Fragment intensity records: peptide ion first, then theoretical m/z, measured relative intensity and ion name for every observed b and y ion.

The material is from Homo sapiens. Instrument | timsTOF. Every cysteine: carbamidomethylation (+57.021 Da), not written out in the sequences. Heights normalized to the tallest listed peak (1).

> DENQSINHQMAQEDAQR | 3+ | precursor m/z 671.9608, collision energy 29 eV
(245.077,0.743) <b2>
(303.178,0.419) <y2>
(359.120,0.329) <b3>
(373.675,0.482) <y6^2>
(374.215,0.234) <y3>
(409.194,0.585) <y7^2>
(474.714,0.496) <y8^2>
(487.178,0.378) <b4>
(489.242,0.414) <y4>
(533.731,0.996) <b9^2>
(574.210,0.563) <b5>
(599.251,0.869) <b10^2>
(607.273,0.392) <y10^2>
(618.284,0.725) <y5>
(634.770,0.559) <b11^2>
(664.294,0.734) <y11^2>
(687.294,0.338) <b6>
(698.799,0.617) <b12^2>
(720.836,0.541) <y12^2>
(746.343,0.243) <y6>
(763.320,0.788) <b13^2>
(764.352,1.000) <y13^2>
(817.380,0.365) <y7>
(828.381,0.365) <y14^2>
(885.403,0.802) <y15^2>
(938.396,0.270) <b8>
(948.420,0.581) <y8>
(1066.455,0.158) <b9>
(1076.479,0.374) <y9>
(1197.495,0.230) <b10>
(1268.532,0.311) <b11>
(1327.581,0.239) <y11>

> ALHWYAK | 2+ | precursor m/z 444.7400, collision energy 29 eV
(218.150,0.365) <y2>
(322.187,1.000) <b3>
(381.213,0.570) <y3>
(508.267,0.473) <b4>
(567.293,0.602) <y4>
(671.330,0.308) <b5>
(704.352,0.595) <y5>
(742.367,0.315) <b6>
(817.436,0.254) <y6>

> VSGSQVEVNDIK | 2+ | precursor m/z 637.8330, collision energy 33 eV
(260.197,0.230) <y2>
(331.161,0.401) <b4>
(375.224,0.463) <y3>
(459.220,0.424) <b5>
(489.267,0.327) <y4>
(558.288,0.183) <b6>
(588.335,0.525) <y5>
(687.331,0.257) <b7>
(717.378,1.000) <y6>
(786.399,0.136) <b8>
(816.446,0.611) <y7>
(944.505,0.148) <y8>
(1015.469,0.292) <b10>
(1031.537,0.366) <y9>
(1088.558,0.249) <y10>
(1175.590,0.654) <y11>

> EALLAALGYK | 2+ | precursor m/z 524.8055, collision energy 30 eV
(314.171,0.822) <b3>
(367.198,0.691) <y3>
(480.282,1.000) <y4>
(551.319,0.878) <y5>
(622.356,0.336) <y6>
(735.440,0.411) <y7>
(848.524,0.346) <y8>

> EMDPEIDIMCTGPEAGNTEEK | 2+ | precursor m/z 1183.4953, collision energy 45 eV
(376.117,0.284) <b3>
(506.246,0.739) <y4>
(715.297,0.386) <b6>
(943.408,0.568) <b8>
(974.443,0.523) <y9>
(1031.464,0.568) <y10>
(1074.448,0.500) <b9>
(1132.512,0.477) <y11>
(1292.542,0.591) <y12>
(1335.526,1.000) <b11>
(1423.583,0.352) <y13>
(1651.694,0.795) <y15>

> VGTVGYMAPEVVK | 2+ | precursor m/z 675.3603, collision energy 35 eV
(258.145,0.611) <b3>
(345.250,0.329) <y3>
(357.213,0.204) <b4>
(414.235,0.435) <b5>
(474.292,0.324) <y4>
(571.345,0.468) <y5>
(577.298,0.194) <b6>
(642.382,0.986) <y6>
(773.423,0.361) <y7>
(779.376,0.269) <b8>
(876.428,0.199) <b9>
(936.486,0.657) <y8>
(993.507,1.000) <y9>
(1005.471,0.185) <b10>
(1092.576,0.454) <y10>
(1104.539,0.301) <b11>
(1193.624,0.088) <y11>
(1250.645,0.213) <y12>

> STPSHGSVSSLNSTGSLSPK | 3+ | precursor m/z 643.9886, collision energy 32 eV
(588.335,0.369) <y6>
(621.291,0.476) <b13^2>
(689.383,0.214) <y7>
(776.415,0.208) <y8>
(871.439,1.000) <y18^2>
(890.458,0.257) <y9>
(1177.606,0.321) <y12>

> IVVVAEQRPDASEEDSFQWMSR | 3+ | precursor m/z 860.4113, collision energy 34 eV
(213.160,0.392) <b2>
(262.151,0.283) <y2>
(312.228,0.623) <b3>
(393.191,0.411) <y3>
(411.297,0.370) <b4>
(482.334,0.460) <b5>
(554.311,0.344) <b10^2>
(579.271,0.211) <y4>
(611.376,0.189) <b6>
(697.867,0.562) <b13^2>
(701.291,0.306) <y11^2>
(707.329,0.196) <y5>
(739.435,0.347) <b7>
(762.389,0.272) <b14^2>
(819.902,0.574) <b15^2>
(842.849,0.347) <y14^2>
(854.398,0.226) <y6>
(863.418,0.249) <b16^2>
(895.536,0.109) <b8>
(920.900,0.374) <y15^2>
(941.430,0.147) <y7>
(984.929,0.340) <y16^2>
(1000.982,0.419) <b18^2>
(1049.450,0.358) <y17^2>
(1056.457,0.298) <y8>
(1084.969,1.000) <y18^2>
(1094.021,0.328) <b19^2>
(1134.503,0.891) <y19^2>
(1159.542,0.193) <b20^2>
(1184.037,0.487) <y20^2>
(1185.499,0.121) <y9>
(1233.571,0.196) <y21^2>

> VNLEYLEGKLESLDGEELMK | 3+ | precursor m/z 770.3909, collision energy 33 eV
(214.119,0.667) <b2>
(327.203,0.254) <b3>
(456.245,0.365) <b4>
(511.247,0.444) <y9^2>
(523.779,0.683) <b9^2>
(619.309,0.206) <b5>
(632.310,0.852) <y11^2>
(644.843,0.519) <b11^2>
(649.323,0.619) <y5>
(688.359,0.164) <b12^2>
(706.344,0.402) <y6>
(724.869,0.307) <y13^2>
(732.393,0.460) <b6>
(789.390,0.571) <y14^2>
(821.371,0.307) <y7>
(845.932,0.810) <y15^2>
(861.435,0.169) <b7>
(927.464,0.635) <y16^2>
(934.455,0.720) <y8>
(991.985,0.243) <y17^2>
(1021.487,0.296) <y9>
(1048.527,1.000) <y18^2>
(1105.548,0.502) <y19^2>
(1150.530,0.291) <y10>

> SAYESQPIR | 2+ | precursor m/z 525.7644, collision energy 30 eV
(288.203,0.085) <y2>
(322.140,0.168) <b3>
(385.256,0.585) <y3>
(451.182,0.093) <b4>
(513.314,0.115) <y4>
(538.214,0.086) <b5>
(600.346,1.000) <y5>
(666.273,0.109) <b6>
(729.389,0.223) <y6>
(892.452,0.567) <y7>
(963.489,0.067) <y8>

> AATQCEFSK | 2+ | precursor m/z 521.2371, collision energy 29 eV
(381.213,0.357) <y3>
(510.256,1.000) <y4>
(670.286,0.566) <y5>
(798.345,0.665) <y6>
(899.393,0.830) <y7>
(970.430,0.269) <y8>

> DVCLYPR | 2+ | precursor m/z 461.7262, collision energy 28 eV
(215.103,0.076) <b2>
(272.172,0.115) <y2>
(375.133,0.279) <b3>
(435.235,0.518) <y3>
(488.217,0.091) <b4>
(548.319,0.904) <y4>
(708.350,1.000) <y5>
(807.418,0.074) <y6>

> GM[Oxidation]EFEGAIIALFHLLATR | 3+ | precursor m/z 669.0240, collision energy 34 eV
(429.253,0.733) <y7^2>
(573.372,0.707) <y5>
(577.856,0.578) <y10^2>
(634.398,0.578) <y11^2>
(698.427,1.000) <y13^2>
(710.431,0.578) <y6>
(762.948,0.638) <y14^2>
(851.360,0.310) <b8>
(970.583,0.535) <y8>
(1041.620,0.767) <y9>
(1154.704,0.302) <y10>
(1267.788,0.259) <y11>

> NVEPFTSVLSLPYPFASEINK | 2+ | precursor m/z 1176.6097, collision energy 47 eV
(343.161,0.675) <b3>
(374.240,0.470) <y3>
(587.282,0.603) <b5>
(590.314,0.855) <y5>
(661.352,0.940) <y6>
(688.330,0.687) <b6>
(874.430,1.000) <b8>
(905.473,0.614) <y8>
(987.515,0.964) <b9>
(1074.547,0.482) <b10>
(1165.589,0.603) <y10>
(1187.631,0.759) <b11>
(1278.673,0.879) <y11>
(1365.705,0.626) <y12>
(1447.747,0.626) <b13>
(1478.789,0.361) <y13>